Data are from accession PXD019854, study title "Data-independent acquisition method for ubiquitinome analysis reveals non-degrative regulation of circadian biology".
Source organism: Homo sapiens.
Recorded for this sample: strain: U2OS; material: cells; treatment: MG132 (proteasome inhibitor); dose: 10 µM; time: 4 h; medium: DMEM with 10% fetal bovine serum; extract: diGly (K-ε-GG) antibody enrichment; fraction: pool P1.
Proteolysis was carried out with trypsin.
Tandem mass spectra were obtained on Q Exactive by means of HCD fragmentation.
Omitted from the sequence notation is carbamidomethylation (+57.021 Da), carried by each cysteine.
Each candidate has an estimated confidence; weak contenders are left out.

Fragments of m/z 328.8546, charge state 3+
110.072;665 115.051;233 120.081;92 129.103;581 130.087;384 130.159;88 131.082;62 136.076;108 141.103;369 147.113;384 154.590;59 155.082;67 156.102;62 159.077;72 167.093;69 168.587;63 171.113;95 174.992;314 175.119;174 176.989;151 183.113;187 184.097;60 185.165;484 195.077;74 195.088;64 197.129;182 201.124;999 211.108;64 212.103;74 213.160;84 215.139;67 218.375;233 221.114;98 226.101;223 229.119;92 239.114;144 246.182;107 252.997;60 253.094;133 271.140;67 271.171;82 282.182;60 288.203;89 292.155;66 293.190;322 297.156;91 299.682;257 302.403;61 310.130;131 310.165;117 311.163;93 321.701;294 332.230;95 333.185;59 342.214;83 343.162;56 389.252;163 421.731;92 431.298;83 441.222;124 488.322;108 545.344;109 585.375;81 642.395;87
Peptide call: DLNPGVK(gg)K
Certainty: firm
Formula: C42H73N13O14
Theoretical neutral mass: 983.5400 Da
Intensity explained: 32%
Protein: LIM and cysteine-rich domains protein 1 (LMCD1, Q9NZU5)
Location: 7-14
Taxon: Homo sapiens
Precursor neutral mass: 983.542 Da
Matched peaks: 147.113 = y1, 389.252 = y2, 488.322 = y3, 545.344 = y4, 642.395 = y5, 321.701 = y5²⁺, 229.119 = b2, 343.162 = b3, 129.103 = y1-H2O, 130.087 = y1-NH3, 211.108 = b2-H2O, 201.124 = a2